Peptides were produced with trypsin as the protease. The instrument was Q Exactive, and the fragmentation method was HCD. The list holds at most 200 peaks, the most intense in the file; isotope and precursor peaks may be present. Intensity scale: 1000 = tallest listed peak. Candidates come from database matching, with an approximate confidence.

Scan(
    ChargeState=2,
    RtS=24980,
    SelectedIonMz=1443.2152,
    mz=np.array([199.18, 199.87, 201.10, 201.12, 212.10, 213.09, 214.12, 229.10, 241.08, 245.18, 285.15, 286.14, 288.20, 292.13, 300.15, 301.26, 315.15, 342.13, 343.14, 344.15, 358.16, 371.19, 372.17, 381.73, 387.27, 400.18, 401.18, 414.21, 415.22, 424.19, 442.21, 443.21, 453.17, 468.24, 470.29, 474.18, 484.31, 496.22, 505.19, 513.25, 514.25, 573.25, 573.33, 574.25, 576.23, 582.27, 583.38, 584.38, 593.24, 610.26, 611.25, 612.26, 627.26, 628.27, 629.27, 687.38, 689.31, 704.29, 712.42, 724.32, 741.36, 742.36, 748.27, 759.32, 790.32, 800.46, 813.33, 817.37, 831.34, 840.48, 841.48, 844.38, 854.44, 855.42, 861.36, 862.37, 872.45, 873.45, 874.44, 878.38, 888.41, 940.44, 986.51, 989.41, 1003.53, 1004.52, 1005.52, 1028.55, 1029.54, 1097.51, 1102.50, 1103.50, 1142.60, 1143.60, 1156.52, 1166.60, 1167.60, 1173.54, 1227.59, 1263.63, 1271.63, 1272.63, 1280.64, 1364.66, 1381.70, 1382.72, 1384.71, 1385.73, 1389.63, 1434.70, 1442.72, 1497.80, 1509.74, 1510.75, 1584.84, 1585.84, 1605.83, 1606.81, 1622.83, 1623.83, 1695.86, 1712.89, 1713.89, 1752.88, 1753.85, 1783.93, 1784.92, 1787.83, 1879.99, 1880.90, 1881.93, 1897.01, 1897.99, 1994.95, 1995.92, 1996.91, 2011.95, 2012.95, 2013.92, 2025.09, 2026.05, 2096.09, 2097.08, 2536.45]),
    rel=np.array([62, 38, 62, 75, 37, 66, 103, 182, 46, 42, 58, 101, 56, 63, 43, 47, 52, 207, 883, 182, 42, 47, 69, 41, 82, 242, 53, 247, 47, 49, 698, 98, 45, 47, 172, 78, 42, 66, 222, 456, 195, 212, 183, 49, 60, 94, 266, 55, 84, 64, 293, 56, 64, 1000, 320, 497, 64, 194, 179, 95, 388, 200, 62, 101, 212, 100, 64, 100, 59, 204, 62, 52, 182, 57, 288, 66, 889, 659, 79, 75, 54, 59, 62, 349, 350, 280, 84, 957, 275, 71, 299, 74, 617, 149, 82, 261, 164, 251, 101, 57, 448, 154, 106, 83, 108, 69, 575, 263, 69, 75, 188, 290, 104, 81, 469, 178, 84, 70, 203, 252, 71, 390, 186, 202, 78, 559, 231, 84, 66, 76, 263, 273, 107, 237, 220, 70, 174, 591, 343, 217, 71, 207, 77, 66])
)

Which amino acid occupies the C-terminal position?
The residue is arginine (R).

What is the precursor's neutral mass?
Evaluating 2 × (m/z − 1.00728) gives 2884.416 Da.

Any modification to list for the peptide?
No.

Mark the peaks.
285.15 = int(LNG), 286.14 = b3, 288.20 = y2, 342.13 = int(PDE), 343.14 = int(NPM), 344.15 = int(NPM) 13C, 387.27 = y3, 400.18 = int(NGEV), 401.18 = int(NGEV) 13C, 505.19 = int(PDEY), 573.33 = y5, 576.23 = int(PDEYA), 627.26 = b6, 687.38 = y6, 704.29 = int(PDEYAQ), 790.32 = b7, 800.46 = y7, 861.36 = b8, 862.37 = b8 13C, 989.41 = b9, 1004.52 = y18-NH3(2+), 1028.55 = y9, 1102.50 = b10, 1103.50 = b10 13C, 1142.60 = y10, 1143.60 = y10 13C, 1156.52 = b11-NH3, 1173.54 = b11, 1271.63 = y11, 1272.63 = y11 13C, 1384.71 = y12, 1434.70 = p-NH3(2+), 1497.80 = y13, 1584.84 = y14, 1585.84 = y14 13C, 1695.86 = y15-NH3, 1712.89 = y15, 1713.89 = y15 13C, 1783.93 = y16, 1784.92 = y16 13C, 1879.99 = y17-NH3, 1897.01 = y17, 2025.09 = y18, 2096.09 = y19, 2097.08 = y19 13C

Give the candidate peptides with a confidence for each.
LGDPDEYAQLAQSIIENPMLNGEVIR
Match confidence: 99%

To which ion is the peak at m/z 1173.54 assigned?
mz=1173.54; ion=b11; description=the first 11 residues (LGDPDEYAQLA), charge 1+